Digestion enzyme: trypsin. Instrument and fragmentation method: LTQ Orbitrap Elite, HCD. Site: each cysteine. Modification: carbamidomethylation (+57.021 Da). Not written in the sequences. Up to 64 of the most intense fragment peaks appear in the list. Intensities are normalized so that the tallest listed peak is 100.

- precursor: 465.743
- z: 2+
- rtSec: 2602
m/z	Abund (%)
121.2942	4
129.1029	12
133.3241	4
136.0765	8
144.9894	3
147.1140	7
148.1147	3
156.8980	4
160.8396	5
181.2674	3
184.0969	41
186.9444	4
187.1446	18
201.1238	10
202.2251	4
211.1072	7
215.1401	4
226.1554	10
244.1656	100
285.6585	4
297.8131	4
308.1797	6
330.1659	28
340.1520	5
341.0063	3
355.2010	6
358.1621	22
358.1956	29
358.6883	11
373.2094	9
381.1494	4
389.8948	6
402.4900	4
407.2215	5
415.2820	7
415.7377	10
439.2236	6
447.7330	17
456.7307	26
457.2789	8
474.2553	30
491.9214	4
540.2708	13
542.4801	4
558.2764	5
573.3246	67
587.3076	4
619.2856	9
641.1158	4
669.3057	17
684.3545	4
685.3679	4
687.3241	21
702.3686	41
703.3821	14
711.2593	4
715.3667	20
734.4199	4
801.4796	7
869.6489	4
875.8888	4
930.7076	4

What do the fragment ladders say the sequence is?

A neutral mass of 929.471 Da follows from the precursor at m/z 465.743 with charge 2+.

y series | from C-terminus | start H2O + H+ (19.018):
y1 147.1140: +128.0962 = K
y2 244.1656: +97.0516 = P
y3 373.2094: +129.0438 = E
y4 474.2553: +101.0459 = T
y5 573.3246: +99.0693 = V
y6 702.3686: +129.0440 = E
From the last y ion up to MH+: 228.11 = perhaps D + L/I, or E + V, or M + P (order unknown)

b ladder, starting at 1.007 for a proton, read from the N-terminus:
b? 358.1621: +357.1548 = residues not identified by this step
b? 558.2764: +200.1143 = perhaps L/I + S, or T + V (order unknown)
b? 687.3241: +129.0477 = E
Remaining mass between the last b ion and MH+ - H2O: 225.14 = perhaps K + P (order unknown)

Combined: {228.11}EVTEPK. These steps give only the mass of each gap.

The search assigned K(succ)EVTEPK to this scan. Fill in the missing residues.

228.11 Da is K(succ), whose residues add up to 228.111.
Calculated mass 929.471 Da; observed 929.471 Da.

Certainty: 99%
Matched peaks: {"147.1140": "y1", "244.1656": "y2", "373.2094": "y3", "474.2553": "y4", "573.3246": "y5", "702.3686": "y6", "358.1621": "b2", "558.2764": "b4", "687.3241": "b5", "129.1029": "y1-H2O", "226.1554": "y2-H2O", "355.2010": "y3-H2O", "684.3545": "y6-H2O", "340.1520": "b2-H2O", "439.2236": "b3-H2O", "540.2708": "b4-H2O", "669.3057": "b5-H2O", "201.1238": "a1", "330.1659": "a2", "456.7307": "p-H2O(2+)"}